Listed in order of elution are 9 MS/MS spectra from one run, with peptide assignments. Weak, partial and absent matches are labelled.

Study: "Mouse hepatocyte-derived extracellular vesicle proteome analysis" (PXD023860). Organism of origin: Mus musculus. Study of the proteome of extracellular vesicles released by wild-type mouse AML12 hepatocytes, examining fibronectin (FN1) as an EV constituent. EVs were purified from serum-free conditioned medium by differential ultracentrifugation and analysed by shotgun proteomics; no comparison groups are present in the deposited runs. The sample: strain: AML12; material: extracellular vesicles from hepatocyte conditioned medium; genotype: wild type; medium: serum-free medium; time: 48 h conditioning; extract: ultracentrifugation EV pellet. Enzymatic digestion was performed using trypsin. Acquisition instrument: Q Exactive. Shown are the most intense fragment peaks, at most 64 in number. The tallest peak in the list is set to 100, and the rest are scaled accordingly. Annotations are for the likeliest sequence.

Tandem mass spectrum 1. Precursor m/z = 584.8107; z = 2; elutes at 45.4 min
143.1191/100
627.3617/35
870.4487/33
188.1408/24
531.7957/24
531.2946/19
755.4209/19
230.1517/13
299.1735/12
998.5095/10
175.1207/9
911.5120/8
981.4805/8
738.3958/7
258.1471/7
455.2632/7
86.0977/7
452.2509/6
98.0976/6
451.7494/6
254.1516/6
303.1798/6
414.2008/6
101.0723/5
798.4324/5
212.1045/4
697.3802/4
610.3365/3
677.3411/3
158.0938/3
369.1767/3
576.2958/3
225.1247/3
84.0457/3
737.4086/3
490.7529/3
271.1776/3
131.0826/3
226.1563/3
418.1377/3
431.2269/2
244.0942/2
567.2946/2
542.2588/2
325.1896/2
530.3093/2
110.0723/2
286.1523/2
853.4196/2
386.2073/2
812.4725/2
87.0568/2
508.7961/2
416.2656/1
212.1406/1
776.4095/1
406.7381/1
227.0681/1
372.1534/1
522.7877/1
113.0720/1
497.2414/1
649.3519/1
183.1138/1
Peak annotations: y1 = 175.12; y2 = 303.18; y3 = 416.27; y4 = 530.31; y5 = 627.36; y6 = 755.42; y7 = 870.45; y8 = 998.51; b2 = 299.17; b3 = 414.20; b4 = 542.26; y1-17 = 158.09; y2-17 = 286.15; y5-17 = 610.34; y6-17 = 738.40; y7-17 = 853.42; y8-17 = 981.48; y8-18^2+ = 490.75; a1 = 143.12; a2 = 271.18; a3 = 386.21; prec-17^2+ = 576.30; internal-PN = 212.10; internal-QD = 244.09; internal-PNI = 325.19; internal-QDQ = 372.15; immonium Q-17 = 84.05; immonium L/I = 86.10; immonium N = 87.06; immonium Q = 101.07
Hits: {"[+57.0215]-LQDQPNIQR": 0.90}
Elemental formula: C48H81N17O17
Source protein: Pregnancy zone protein (Pzp, Q61838)
Order not fixed by the main ion series: none

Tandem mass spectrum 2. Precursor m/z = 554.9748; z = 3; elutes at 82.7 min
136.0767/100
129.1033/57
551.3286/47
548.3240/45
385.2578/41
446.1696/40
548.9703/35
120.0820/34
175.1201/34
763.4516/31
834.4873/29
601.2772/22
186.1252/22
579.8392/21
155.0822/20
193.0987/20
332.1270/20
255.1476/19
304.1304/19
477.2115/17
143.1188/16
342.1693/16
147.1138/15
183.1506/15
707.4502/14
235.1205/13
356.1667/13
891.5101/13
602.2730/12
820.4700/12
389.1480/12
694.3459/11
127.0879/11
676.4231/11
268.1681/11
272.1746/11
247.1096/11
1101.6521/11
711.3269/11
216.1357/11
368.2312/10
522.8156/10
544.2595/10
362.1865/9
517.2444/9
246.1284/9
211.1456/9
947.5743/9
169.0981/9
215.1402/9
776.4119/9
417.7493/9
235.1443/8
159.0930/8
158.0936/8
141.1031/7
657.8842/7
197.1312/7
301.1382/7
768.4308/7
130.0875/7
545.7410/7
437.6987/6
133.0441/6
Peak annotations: y1 = 175.12; y3 = 385.26; y4 = 548.32; y5 = 676.42; y6 = 763.45; y7 = 834.49; y7^2+ = 417.75; y8 = 947.57; y9^2+ = 522.82; y10 = 1101.65; y10^2+ = 551.33; y12^2+ = 657.88; y3-17 = 368.23; b2-17 = 332.13; b3-17 = 446.17; b4-18 = 544.26; b5-18 = 601.28; a1 = 158.09; prec-18^3+ = 548.97; internal-GP-28 = 127.09; internal-GP = 155.08; internal-PL-28 = 183.15; internal-PL = 211.15; internal-SK = 216.14; internal-GPL = 268.17; immonium Y = 136.08
Hits: {"[+57.0215]-QYNVGPLASKYPLR": 0.40}

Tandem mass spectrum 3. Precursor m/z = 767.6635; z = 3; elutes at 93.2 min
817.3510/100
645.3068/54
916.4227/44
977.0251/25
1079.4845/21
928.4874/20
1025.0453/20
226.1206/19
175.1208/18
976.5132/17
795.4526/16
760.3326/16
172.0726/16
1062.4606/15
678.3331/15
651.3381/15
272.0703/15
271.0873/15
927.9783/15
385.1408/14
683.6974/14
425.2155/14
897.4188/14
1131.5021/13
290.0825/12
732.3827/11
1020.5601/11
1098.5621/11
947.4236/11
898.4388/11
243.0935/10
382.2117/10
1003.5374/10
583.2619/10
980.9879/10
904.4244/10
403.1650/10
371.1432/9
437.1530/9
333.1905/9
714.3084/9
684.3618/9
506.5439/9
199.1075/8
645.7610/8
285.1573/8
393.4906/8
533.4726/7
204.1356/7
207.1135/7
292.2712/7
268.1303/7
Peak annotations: y1 = 175.12; y3 = 425.22; y5 = 645.31; y6 = 760.33; y7 = 817.35; y8 = 916.42; y9 = 1079.48; b5 = 678.33; b8 = 947.42; b9 = 1062.46; internal-GPDD = 385.14; internal-C[+57.0215]EI = 403.17; internal-FC[+57.0215]E = 437.15
Hits: {"KFC[+57.0215]EIGPDDC[+57.0215]YVGDGYSYR": 0.99}
Elemental formula: C100H141N25O34S2
Source protein: Factor VII-activating protease (Habp2, Q8K0D2)
Order not fixed by the main ion series: K1-I5, G6-D8, G15-Y16, S17-Y18

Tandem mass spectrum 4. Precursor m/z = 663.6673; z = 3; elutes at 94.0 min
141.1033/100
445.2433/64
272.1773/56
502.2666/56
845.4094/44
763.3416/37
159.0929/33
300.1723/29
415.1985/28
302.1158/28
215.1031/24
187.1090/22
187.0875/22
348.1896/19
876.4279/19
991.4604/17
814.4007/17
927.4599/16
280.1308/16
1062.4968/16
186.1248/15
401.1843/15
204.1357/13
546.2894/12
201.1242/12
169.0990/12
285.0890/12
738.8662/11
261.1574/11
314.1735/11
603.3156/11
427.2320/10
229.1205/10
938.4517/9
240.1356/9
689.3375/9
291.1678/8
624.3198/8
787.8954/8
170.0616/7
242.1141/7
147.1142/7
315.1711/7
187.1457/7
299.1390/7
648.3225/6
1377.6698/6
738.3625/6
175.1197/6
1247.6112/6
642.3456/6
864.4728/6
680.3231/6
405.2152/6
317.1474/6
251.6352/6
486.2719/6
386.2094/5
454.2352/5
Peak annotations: y1 = 147.11; y2 = 204.14; y3 = 291.17; y4 = 348.19; y5 = 445.24; y6 = 546.29; y8 = 763.34; y9 = 876.43; y10 = 991.46; y11 = 1062.50; y12 = 1247.61; y12^2+ = 624.32; y14^2+ = 738.36; y15^2+ = 787.90; y16^2+ = 845.41; y17^2+ = 938.45; b2 = 300.17; b3 = 415.20; b11^2+ = 642.35; y2-18 = 186.12; y2-17 = 187.11; y5-18 = 427.23; y13-17^2+ = 680.32; a2 = 272.18; internal-VE-28 = 201.12; internal-DV = 215.10; internal-VE = 229.12; internal-PGS = 242.11; internal-PGSG = 299.14; internal-WD = 302.12; internal-DVV = 314.17; internal-WDV = 401.18; immonium W = 159.09
Hits: {"IWDVVEK[+57.0215]ADIGC[+57.0215]TPGSGK": 0.85}
Elemental formula: C86H137N23O29S
Source protein: Complement C3 (C3, P01027)
Order not fixed by the main ion series: V5-E6

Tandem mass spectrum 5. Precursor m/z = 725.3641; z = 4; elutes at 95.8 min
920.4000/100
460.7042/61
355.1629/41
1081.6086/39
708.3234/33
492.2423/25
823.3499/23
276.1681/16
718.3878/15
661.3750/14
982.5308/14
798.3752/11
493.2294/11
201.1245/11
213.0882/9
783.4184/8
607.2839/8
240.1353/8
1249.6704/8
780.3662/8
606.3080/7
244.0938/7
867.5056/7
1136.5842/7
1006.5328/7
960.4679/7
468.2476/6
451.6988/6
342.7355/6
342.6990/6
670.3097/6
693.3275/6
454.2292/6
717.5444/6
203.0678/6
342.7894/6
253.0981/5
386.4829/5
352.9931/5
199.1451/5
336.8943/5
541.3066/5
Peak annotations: y2 = 276.17; y4 = 492.24; y6 = 708.32; y7 = 823.35; y8 = 920.40; y8^2+ = 460.70; b9 = 867.51; b10 = 982.53; b11 = 1081.61; b11^2+ = 541.31; b15^2+ = 718.39; y8-18^2+ = 451.70; internal-LS = 201.12; internal-SD = 203.07; internal-PD = 213.09; internal-PAA = 240.14; internal-DQ = 244.09; internal-PAAD = 355.16; internal-PAADL = 468.25
Hits: {"LGQGGVQKVDVPAADLSDQVPDTDSETR selected as M+1": 0.90}
Elemental formula: C120H197N35O48
Source protein: Complement C3 (C3, P01027)
Order not fixed by the main ion series: L1-V9, P12-D15, L16-V20, T23-D24, S25-E26, T27-R28

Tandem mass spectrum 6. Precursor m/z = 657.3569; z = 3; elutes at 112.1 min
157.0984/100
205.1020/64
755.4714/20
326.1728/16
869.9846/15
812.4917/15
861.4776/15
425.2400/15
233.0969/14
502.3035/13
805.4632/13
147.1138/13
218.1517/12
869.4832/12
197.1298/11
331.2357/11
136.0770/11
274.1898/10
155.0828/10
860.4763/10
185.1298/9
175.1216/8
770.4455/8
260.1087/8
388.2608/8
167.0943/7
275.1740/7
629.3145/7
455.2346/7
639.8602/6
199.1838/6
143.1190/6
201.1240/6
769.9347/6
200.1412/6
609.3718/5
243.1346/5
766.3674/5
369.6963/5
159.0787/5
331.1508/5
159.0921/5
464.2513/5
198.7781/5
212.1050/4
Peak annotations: y1 = 147.11; y2 = 218.15; y3 = 331.24; y7 = 755.47; y13^2+ = 769.93; y14^2+ = 805.46; y15^2+ = 869.48; b2 = 233.10; y2-18 = 200.14; y2-17 = 201.12; y15-18^2+ = 860.48; a2 = 205.10; internal-PVE = 326.17; internal-VPVE = 425.24; y15^2+ iso1 = 869.98
Hits: {"TMQALEFH[+57.0215]TVPVEVLAK": 0.25, "TMQALE[+57.0215]FHTVPVEVLAK": 0.05, "TMQALEFHTVPVE[+57.0215]VLAK": 0.05}

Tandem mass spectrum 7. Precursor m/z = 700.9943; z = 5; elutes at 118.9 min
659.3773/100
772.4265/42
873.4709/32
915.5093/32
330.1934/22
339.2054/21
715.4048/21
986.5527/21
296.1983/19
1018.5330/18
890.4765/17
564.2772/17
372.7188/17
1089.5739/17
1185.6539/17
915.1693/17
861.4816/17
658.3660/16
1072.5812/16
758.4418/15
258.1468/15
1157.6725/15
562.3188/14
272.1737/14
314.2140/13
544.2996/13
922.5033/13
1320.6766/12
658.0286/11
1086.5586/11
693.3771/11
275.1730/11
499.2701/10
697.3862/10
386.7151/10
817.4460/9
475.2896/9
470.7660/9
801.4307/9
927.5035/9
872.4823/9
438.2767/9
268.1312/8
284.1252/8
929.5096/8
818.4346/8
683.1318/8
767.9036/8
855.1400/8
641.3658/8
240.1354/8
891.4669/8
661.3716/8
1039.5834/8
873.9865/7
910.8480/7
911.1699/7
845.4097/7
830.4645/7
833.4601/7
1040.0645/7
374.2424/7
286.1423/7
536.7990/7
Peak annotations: y2 = 275.17; y3 = 374.24; y4 = 475.29; y5 = 562.32; y6 = 659.38; y6^2+ = 330.19; y7 = 758.44; y8 = 873.47; y9 = 986.55; y16^2+ = 873.99; y17^2+ = 922.50; y19^3+ = 693.38; b2 = 314.21; b6 = 772.43; b6^2+ = 386.72; b6^3+ = 258.15; b8^2+ = 499.27; b17^3+ = 661.37; b21^3+ = 801.43; b24^3+ = 915.17; y6-18 = 641.37; prec-18^5+ = 697.39; internal-PST-18 = 268.13; internal-GPE = 284.13; internal-PST = 286.14; internal-LPQ = 339.21; b24^3+ iso1 = 915.51
Hits: {"[+57.0215]-KKTDELPQLVTLPHPNLHGPEILDVPSTVQK": 0.50, "KK[+57.0215]TDELPQLVTLPHPNLHGPEILDVPSTVQK": 0.10, "K[+57.0215]KTDELPQLVTLPHPNLHGPEILDVPSTVQK": 0.05}

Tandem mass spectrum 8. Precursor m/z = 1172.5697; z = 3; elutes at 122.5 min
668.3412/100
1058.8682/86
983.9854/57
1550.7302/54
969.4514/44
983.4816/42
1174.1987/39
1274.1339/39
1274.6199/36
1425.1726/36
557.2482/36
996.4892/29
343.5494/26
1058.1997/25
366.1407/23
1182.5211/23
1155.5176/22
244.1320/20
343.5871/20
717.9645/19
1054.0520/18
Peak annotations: y5 = 668.34; y7 = 969.45; y16^2+ = 983.48; y27^3+ = 1058.20; b5 = 557.25; b9 = 996.49; b14 = 1550.73; b23^2+ = 1274.13; y16^2+ iso1 = 983.99
Hits: {"[+57.0215]-GNDGRPTQLPNEVDAAFPLERPDWDYTTQR": 0.30}

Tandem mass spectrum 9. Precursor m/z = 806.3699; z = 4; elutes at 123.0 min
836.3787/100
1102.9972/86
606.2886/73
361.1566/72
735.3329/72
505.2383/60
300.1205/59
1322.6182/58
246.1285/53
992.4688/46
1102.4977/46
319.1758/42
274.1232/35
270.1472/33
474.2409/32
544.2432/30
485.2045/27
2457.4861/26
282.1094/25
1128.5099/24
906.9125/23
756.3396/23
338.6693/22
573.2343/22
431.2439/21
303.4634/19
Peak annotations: y3 = 319.18; y5 = 505.24; y6 = 606.29; y7 = 735.33; y8 = 836.38; y10 = 992.47; y13 = 1322.62; y21^2+ = 1102.50; b3 = 361.16; b4 = 474.24; internal-C[+57.0215]L-28 = 246.13; internal-C[+57.0215]L = 274.12; internal-PSD-18 = 282.11; internal-PSD = 300.12; internal-PSDPF = 544.24; y21^2+ iso1 = 1103.00
Hits: {"TVC[+57.0215]LPSDPFPSGTEC[+57.0215]HISGWGVTETGEGSR selected as M+2": 0.90}
Elemental formula: C136H206N38O49S2
Source protein: Factor VII-activating protease (Habp2, Q8K0D2)
Order not fixed by the main ion series: T1-C3, P5-F9, P10-I17, S18-W20, G21-V22, G26-E27, G28-R30